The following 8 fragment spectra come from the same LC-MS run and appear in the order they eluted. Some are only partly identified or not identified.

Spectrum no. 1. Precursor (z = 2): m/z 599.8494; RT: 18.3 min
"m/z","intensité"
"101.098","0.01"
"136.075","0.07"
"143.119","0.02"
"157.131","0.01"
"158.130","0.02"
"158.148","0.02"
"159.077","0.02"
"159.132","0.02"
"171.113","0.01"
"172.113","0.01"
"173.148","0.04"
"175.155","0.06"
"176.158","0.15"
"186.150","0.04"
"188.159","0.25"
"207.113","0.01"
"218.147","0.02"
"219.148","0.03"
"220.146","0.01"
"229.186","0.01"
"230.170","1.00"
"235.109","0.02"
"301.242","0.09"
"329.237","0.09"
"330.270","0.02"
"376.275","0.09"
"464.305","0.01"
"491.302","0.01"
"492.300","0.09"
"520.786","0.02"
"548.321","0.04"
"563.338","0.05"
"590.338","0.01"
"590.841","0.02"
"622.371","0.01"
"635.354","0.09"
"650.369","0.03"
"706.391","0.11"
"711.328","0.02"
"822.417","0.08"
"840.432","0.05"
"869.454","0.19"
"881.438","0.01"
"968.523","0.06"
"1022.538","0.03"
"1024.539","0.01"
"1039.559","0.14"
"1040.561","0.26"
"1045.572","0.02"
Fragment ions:
- 376.275: y1
- 491.302: y2
- 548.321: y3
- 635.354: y4
- 706.391: y5
- 869.454: y6
- 329.237: b1
- 492.300: b2
- 563.338: b3
- 650.369: b4
- 822.417: b6
- 301.242: a1
- 464.305: a2
- 622.371: a4
- 590.338: p-H2O 2+
- 136.075: Imm-Y
- 230.170: whole tag
- 590.841: p-H2O 2+ iso1
Possible sequences:
#1 [+229.1629]-VYASGDK[+229.1629] picked at isotope +1: 0.99
Molecular formula: C48[13C]8H90N10[15N]2O16
Intensity explained: 59%
Measured neutral mass: 1197.684 Da (M+1 peak)

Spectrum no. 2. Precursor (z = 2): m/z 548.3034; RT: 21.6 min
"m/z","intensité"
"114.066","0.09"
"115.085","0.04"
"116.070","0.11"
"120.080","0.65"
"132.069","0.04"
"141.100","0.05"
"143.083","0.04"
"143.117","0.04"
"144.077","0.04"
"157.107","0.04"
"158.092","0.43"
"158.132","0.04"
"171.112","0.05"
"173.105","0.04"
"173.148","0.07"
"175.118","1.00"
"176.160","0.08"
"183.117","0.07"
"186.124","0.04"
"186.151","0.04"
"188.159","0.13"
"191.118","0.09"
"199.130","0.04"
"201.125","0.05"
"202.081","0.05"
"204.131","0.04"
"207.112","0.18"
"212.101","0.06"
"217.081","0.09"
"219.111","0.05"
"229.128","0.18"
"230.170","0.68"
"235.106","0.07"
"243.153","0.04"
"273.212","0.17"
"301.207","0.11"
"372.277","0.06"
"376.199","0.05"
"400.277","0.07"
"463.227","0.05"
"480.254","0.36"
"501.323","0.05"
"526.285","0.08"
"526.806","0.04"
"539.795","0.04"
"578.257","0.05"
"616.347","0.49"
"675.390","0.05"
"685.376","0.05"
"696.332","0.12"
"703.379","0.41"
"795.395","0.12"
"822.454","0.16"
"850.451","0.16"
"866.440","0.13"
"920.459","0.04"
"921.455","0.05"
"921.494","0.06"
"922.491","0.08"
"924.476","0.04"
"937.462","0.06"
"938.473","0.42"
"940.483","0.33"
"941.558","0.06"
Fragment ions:
- 175.118: y1
- 480.254: y4
- 696.332: y6
- 795.395: y7
- 301.207: b1
- 400.277: b2
- 501.323: b3
- 616.347: b4
- 703.379: b5
- 850.451: b6
- 921.494: b7
- 157.107: y1-H2O
- 158.092: y1-NH3
- 229.128: y2-NH3
- 376.199: y3-NH3
- 463.227: y4-NH3
- 578.257: y5-NH3
- 685.376: b5-H2O
- 273.212: a1
- 372.277: a2
- 675.390: a5
- 822.454: a6
- 539.795: p-NH3 2+
- 191.118: internal FA-CO
- 201.125: internal VT
- 207.112: internal SF-CO
- 217.081: internal TD
- 219.111: internal FA
- 235.106: internal SF
- 120.080: Imm-F
- 230.170: whole tag
Possible sequences:
#1 [+229.1629]-AVTDSFAR: 0.99
Molecular formula: C45[13C]4H79N12[15N]O15
Precursor error: -0.1 ppm
Intensity explained: 70%
Measured neutral mass: 1094.592 Da
Termini: one end was not made by the enzyme

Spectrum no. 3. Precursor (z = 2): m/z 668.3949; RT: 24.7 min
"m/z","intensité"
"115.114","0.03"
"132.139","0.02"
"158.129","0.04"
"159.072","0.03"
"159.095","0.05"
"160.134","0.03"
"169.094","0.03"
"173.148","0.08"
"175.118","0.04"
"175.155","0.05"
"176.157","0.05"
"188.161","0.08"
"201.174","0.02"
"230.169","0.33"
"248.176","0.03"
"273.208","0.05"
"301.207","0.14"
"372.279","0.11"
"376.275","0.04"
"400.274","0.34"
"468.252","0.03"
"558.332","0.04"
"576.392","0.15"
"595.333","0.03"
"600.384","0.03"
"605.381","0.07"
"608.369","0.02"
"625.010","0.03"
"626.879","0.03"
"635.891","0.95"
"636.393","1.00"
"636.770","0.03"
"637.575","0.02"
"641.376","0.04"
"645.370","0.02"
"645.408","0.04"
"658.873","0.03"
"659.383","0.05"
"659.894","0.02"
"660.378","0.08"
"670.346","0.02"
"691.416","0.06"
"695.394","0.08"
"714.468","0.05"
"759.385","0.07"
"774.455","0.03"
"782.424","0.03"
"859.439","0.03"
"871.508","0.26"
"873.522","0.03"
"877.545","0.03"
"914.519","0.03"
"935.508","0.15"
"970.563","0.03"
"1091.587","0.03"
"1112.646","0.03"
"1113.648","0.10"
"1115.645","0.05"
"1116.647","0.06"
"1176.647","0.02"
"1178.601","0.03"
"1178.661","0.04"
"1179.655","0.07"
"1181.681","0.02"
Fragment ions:
- 376.275: y1
- 576.392: y3
- 691.416: y4
- 935.508: y6
- 468.252: y6 2+
- 301.207: b1
- 400.274: b2
- 759.385: b5
- 774.455: y5-CH4SO
- 871.508: y6-CH4SO
- 695.394: b5-CH4SO
- 782.424: b6-CH4SO
- 273.208: a1
- 372.279: a2
- 635.891: p-CH4SO 2+
- 658.873: p-H2O 2+
- 659.383: p-NH3 2+
- 230.169: whole tag
- 636.393: p-CH4SO 2+ iso1
Possible sequences:
#1 [+229.1629]-AVPM[+15.9949]DSLK[+229.1629] picked at isotope +1: 0.98
Molecular formula: C53[13C]8H105N11[15N]2O17S
Intensity explained: 69%
Measured neutral mass: 1334.775 Da (M+1 peak)

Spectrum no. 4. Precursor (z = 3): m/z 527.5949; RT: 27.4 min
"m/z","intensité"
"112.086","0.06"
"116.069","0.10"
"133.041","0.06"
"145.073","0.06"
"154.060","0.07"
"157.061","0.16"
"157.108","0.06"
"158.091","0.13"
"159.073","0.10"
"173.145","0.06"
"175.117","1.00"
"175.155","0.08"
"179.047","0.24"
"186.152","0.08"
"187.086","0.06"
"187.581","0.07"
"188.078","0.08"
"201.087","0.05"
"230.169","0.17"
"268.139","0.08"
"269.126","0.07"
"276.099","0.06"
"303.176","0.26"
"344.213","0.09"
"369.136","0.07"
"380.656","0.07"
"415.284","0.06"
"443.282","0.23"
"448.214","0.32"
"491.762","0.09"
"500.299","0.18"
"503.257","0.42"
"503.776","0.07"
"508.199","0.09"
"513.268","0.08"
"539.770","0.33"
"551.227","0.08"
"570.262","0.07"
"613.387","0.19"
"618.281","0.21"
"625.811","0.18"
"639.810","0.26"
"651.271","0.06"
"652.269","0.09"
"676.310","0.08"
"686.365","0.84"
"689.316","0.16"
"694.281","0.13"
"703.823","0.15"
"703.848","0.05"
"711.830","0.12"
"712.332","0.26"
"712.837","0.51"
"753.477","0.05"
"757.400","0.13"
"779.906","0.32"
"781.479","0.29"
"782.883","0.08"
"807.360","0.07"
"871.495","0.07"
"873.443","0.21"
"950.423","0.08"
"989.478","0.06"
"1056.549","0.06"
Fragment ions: none made
Possible sequences: unknown
Measured neutral mass: 1579.763 Da

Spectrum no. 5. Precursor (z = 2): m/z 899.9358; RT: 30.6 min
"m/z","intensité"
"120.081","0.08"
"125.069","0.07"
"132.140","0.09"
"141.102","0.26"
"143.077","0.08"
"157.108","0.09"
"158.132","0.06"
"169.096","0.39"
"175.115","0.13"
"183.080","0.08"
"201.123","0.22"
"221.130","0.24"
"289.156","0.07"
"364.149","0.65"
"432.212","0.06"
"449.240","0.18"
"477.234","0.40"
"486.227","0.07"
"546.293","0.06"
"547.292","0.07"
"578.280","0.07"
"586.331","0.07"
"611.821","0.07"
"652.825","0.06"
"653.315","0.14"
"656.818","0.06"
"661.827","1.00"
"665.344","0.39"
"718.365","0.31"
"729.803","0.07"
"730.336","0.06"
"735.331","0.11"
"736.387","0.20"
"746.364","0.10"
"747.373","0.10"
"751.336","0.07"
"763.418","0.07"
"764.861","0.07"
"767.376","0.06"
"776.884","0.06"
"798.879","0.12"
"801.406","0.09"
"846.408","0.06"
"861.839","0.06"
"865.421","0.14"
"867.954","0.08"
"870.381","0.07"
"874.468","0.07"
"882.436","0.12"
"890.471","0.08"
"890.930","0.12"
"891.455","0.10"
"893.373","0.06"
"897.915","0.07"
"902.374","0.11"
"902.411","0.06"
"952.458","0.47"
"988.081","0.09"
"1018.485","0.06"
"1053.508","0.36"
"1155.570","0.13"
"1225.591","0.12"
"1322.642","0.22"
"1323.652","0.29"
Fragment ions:
- 665.344: y3
- 736.387: y4
- 865.421: y5
- 952.458: y6
- 1053.508: y7
- 1225.591: y9
- 1322.642: y10
- 661.827: y10 2+
- 718.365: y11 2+
- 364.149: b3
- 477.234: b4
- 746.364: b7
- 652.825: y10-H2O 2+
- 653.315: y10-NH3 2+
- 767.376: y12-NH3 2+
- 221.130: a2
- 449.240: a4
- 890.930: p-H2O 2+
- 141.102: internal PA-CO
- 169.096: internal PA
- 120.081: Imm-F
- 1323.652: y10 iso1
Possible sequences:
#1 TFDLPATTSEAC[+57.0215]EK[+229.1629]: 0.99
Molecular formula: C74[13C]4H124N17[15N]O28S
Precursor error: -4.8 ppm
Intensity explained: 64%
Measured neutral mass: 1797.857 Da

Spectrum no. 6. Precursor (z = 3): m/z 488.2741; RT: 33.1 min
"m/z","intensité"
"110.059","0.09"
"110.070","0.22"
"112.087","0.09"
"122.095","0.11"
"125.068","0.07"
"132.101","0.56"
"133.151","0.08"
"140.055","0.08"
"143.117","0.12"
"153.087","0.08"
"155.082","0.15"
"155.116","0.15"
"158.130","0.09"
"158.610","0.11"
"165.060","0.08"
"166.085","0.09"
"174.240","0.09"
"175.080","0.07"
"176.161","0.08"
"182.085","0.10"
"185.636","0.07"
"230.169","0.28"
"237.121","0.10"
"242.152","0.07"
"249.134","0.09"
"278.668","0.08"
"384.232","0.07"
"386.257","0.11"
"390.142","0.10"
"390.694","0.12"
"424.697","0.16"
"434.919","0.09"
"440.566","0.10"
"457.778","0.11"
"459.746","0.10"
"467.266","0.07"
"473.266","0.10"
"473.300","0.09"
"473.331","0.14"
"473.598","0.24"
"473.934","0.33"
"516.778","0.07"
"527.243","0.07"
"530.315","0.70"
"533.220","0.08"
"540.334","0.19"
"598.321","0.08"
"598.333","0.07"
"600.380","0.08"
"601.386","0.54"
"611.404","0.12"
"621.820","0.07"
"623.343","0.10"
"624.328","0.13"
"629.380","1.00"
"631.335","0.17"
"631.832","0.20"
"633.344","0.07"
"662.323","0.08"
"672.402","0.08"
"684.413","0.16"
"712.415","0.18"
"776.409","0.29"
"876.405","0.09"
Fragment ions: none made
Possible sequences: not identified
Measured neutral mass: 1461.800 Da

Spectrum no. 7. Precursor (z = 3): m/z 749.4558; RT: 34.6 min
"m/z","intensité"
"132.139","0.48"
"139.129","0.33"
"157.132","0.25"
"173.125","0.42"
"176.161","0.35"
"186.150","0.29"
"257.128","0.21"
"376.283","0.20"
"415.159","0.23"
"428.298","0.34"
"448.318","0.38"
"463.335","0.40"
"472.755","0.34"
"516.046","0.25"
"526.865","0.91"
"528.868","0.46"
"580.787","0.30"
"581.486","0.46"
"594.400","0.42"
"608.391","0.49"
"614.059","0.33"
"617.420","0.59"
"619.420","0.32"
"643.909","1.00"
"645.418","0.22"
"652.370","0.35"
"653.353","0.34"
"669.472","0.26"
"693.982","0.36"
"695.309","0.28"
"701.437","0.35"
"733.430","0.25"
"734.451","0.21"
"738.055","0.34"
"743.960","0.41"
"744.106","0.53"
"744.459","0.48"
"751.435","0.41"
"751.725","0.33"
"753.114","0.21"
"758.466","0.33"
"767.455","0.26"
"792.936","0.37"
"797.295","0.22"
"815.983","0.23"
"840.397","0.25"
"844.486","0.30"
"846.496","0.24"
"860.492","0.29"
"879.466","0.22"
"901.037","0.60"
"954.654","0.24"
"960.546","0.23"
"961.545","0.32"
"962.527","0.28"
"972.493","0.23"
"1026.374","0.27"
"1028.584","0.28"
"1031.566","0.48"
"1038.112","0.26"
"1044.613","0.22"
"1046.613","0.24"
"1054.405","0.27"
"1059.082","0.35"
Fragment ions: none made
Possible sequences: unknown
Measured neutral mass: 2245.346 Da

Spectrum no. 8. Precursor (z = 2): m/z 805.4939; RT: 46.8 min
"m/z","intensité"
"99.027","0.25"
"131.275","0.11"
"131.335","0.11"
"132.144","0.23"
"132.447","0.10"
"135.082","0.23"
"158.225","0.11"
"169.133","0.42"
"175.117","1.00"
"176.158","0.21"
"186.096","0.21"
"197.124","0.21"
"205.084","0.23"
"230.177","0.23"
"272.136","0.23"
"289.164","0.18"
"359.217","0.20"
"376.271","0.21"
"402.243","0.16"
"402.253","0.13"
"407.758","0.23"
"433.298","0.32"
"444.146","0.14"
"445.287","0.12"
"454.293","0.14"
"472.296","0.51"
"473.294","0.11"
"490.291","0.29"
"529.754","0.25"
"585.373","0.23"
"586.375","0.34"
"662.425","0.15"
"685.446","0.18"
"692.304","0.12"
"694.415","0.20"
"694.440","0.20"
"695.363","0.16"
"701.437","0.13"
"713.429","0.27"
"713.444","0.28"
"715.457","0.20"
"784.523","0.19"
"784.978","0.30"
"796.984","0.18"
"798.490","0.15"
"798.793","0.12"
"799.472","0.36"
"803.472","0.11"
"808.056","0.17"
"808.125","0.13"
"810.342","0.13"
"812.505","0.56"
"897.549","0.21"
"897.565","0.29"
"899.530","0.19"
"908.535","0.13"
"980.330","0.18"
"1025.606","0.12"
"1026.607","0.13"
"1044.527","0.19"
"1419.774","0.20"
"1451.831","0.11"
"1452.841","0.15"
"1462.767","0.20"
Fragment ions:
- 175.117: y1
- 289.164: y2
- 402.243: y3
- 798.490: y7
- 897.549: y8
- 1025.606: y9
- 359.217: b1
- 472.296: b2
- 585.373: b3
- 713.444: b4
- 812.505: b5
- 899.530: b6
- 272.136: y2-NH3
- 694.415: y6-NH3
- 454.293: b2-H2O
- 685.446: a4
- 796.984: p-NH3 2+
- 1026.607: y9 iso1
Possible sequences:
#1 [+229.1629]-EILQVSPVLLNR: 0.99
Molecular formula: C70[13C]4H129N18[15N]O20
Precursor error: -2.1 ppm
Intensity explained: 35%
Measured neutral mass: 1608.973 Da

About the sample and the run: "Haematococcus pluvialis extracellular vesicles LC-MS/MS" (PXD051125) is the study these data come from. The sample: organism: Haematococcus pluvialis; material: extracellular vesicles from culture medium; treatment: high light (350 µmol/m2/s) and sodium acetate (45 mM) stress; extract: exosome protein extraction kit, tryptic peptides; method: TMT labelling, HPLC fractionation, LC-MS/MS. Proteolysis was carried out with trypsin.